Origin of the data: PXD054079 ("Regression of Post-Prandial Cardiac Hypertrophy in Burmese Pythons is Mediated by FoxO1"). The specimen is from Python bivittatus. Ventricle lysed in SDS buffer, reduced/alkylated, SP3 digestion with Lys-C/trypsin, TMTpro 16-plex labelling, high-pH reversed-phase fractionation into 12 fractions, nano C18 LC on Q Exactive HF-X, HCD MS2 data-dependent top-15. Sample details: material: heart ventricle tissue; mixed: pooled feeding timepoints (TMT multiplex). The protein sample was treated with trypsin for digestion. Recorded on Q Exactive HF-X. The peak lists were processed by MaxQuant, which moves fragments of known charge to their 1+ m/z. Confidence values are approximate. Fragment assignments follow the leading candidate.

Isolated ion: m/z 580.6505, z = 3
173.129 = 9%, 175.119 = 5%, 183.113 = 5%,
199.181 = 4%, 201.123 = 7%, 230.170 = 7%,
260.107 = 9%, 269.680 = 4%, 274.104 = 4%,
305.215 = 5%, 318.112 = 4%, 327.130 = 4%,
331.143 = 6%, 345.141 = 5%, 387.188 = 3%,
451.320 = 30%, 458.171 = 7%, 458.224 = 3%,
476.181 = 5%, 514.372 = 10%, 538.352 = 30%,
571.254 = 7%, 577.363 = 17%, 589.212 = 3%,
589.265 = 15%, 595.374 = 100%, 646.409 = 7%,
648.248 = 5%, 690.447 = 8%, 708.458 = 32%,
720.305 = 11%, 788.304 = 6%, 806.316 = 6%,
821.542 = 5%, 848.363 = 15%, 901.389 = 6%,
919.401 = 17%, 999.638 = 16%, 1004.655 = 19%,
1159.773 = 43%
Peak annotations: y1 at 451.32, y2 at 538.35, y2++ at 269.68, y3 at 595.37, y4 at 708.46, y5 at 821.54, b2 at 201.12, b4 at 387.19, b5 at 458.22, b6 at 589.27, b7 at 720.31, b8 at 848.36, b9 at 919.40, y3-H2O at 577.36, y4-H2O at 690.45, b2-H2O at 183.11, b6-H2O at 571.25, b9-H2O at 901.39, a2 at 173.13, internal MQ at 260.11, internal SAD at 274.10, internal DAM at 318.11, internal MQA at 331.14, internal SADA at 345.14, intact tag at 305.22
Peptide call: LSADAMMQALLGSK[TMTpro], probability 99%
Modified residues: a TMTpro tag on K14
Elemental formula: C68[13C]7H131N17[15N]2O23S2
Calculated monoisotopic mass: 1738.9282 Da
Precursor mass error: +0.8 ppm
Intensity explained: 71%
Backbone bonds with an ion: 11 of 13
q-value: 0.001
Neutral mass: 1738.930 Da
Residues whose order the peaks leave open: L1-S2, A3-D4